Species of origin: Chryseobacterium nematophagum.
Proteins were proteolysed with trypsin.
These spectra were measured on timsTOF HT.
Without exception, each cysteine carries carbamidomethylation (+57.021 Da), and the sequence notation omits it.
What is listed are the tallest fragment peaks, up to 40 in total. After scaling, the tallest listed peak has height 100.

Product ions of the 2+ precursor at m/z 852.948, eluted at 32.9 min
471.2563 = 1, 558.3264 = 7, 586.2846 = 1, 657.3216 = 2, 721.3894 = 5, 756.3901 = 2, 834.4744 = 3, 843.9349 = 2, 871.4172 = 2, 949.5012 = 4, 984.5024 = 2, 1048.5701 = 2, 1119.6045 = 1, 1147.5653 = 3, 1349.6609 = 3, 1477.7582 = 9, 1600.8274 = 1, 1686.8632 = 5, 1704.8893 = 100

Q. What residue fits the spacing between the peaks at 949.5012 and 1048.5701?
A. With a residue mass of 99.0684, valine (V) matches the gap of 99.0689.

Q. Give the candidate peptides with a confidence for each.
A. {"NLKN[+0.9840]DAVDIYPSQVK": 0.98}

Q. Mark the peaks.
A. [(558.3264, "y5"), (721.3894, "y6"), (834.4744, "y7"), (949.5012, "y8"), (1048.5701, "y9"), (1119.6045, "y10"), (1349.6609, "y12"), (1477.7582, "y13"), (471.2563, "b4"), (586.2846, "b5"), (657.3216, "b6"), (756.3901, "b7"), (871.4172, "b8"), (984.5024, "b9"), (1147.5653, "b10"), (843.9349, "precursor-H2O++"), (1704.8893, "precursor")]

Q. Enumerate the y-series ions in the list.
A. y5, y6, y7, y8, y9, y10, y12 and y13.

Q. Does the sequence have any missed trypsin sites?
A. The count is 1, after K3.

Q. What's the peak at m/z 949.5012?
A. That peak, m/z 949.5012, is y8: the last 8 residues (DIYPSQVK), charge 1+.